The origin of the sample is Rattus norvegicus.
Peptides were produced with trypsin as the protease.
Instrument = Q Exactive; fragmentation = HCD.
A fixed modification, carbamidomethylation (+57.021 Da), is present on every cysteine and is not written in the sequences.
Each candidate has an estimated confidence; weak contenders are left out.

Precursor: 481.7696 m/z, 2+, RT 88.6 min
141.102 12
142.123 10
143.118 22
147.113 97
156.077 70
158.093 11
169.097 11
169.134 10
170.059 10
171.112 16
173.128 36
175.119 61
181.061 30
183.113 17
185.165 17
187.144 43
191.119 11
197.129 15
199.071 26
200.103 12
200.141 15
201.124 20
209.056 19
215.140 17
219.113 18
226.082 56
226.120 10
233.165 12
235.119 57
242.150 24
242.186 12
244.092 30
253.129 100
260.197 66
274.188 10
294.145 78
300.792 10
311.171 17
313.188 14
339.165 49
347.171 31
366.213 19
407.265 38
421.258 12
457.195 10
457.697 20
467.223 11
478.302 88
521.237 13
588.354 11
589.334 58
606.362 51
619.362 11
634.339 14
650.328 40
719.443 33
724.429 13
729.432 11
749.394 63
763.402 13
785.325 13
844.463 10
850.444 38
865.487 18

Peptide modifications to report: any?
No, there is none to report.

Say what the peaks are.
y1 = 147.113 | y2 = 260.197 | y3 = 407.265 | y4 = 478.302 | y5 = 606.362 | y6 = 719.443 | b2 = 244.092 | y2-H2O = 242.186 | y5-NH3 = 589.334 | b2-H2O = 226.082 | b3-H2O = 339.165 | b4-H2O = 467.223 | int(LQA) = 313.188 | int(QAF) = 347.171

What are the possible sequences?
ENLQAFLK
Est. probability: 0.99
Lower-ranked matches: none close
Likely also present: LTVNDFVR [z=2] - y1 = 175.119 | b2 = 215.140 | y2 = 274.188 | y3 = 421.258 | y5 = 650.328 | y6 = 749.394 | y7 = 850.444